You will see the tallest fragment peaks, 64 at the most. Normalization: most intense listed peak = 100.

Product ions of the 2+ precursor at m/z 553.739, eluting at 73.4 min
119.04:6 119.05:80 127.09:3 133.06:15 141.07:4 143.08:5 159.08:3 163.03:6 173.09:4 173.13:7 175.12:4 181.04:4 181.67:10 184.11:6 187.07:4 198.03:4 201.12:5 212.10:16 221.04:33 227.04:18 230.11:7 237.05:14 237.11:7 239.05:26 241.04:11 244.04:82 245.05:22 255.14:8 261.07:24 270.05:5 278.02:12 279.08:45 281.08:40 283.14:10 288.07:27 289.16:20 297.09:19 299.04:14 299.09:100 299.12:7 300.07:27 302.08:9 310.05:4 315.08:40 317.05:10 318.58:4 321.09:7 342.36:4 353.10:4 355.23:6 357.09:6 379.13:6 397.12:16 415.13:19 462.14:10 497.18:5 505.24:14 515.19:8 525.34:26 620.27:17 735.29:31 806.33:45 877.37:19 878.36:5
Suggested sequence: AGTAADDTDNR
Reliability: secure, 99%
Alternatives: -
Mods: none
Formula: C41H67N15O21
Theoretical neutral mass: 1105.4636 Da
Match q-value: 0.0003
Precursor neutral mass: 1105.463 Da
Stretches of unproven order: A1-T3, T8-D9
Fragment annotation: [(806.33, "y_7"), (735.29, "y_6"), (289.16, "y_2"), (877.37, "y_8"), (620.27, "y_5"), (212.10, "b_3-18"), (505.24, "y_4"), (283.14, "b_4-18"), (230.11, "b_3"), (175.12, "y_1")]

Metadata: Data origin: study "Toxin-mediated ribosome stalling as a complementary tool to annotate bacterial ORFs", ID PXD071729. The biological material was derived from Mycobacterium tuberculosis H37Rv. The peptides result from digestion with trypsin. Instrument | Orbitrap Eclipse.